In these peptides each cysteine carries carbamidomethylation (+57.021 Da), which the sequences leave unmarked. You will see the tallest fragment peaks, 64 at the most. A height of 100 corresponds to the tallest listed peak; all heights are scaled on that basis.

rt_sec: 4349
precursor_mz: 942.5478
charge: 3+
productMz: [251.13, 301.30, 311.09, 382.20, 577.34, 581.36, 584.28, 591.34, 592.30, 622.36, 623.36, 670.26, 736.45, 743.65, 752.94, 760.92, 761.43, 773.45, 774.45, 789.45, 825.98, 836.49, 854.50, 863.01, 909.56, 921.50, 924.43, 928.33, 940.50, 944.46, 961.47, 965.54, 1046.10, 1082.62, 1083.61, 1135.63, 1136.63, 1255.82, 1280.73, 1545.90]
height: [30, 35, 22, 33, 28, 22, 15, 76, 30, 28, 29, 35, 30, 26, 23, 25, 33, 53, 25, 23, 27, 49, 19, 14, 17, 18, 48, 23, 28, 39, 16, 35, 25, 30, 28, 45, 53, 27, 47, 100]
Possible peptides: {"GDVKDLLLLDVVPLSLGIETLGAVFTK": "probable"}
Calculated monoisotopic mass: 2824.6201 Da; Order taken from the database: G1-L8, L9-D10, P13-S15, G17-I18, G22-K27
Labelled peaks:
622.36 y_6
836.49 y_8
965.54 y_9
1135.63 y_11
1545.90 y_15
773.45 y_15(2+)
854.50 b_8
1082.62 b_10
591.34 b_11(2+)
1280.73 b_12
789.45 b_15(2+)
1046.10 b_20(2+)
921.50 y_18-17(2+)
382.20 b_4-18
1136.63 y_11 iso1

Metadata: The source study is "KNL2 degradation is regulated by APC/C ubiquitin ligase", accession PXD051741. Organism: Arabidopsis thaliana. Digestion enzyme: trypsin. These spectra were measured on maXis.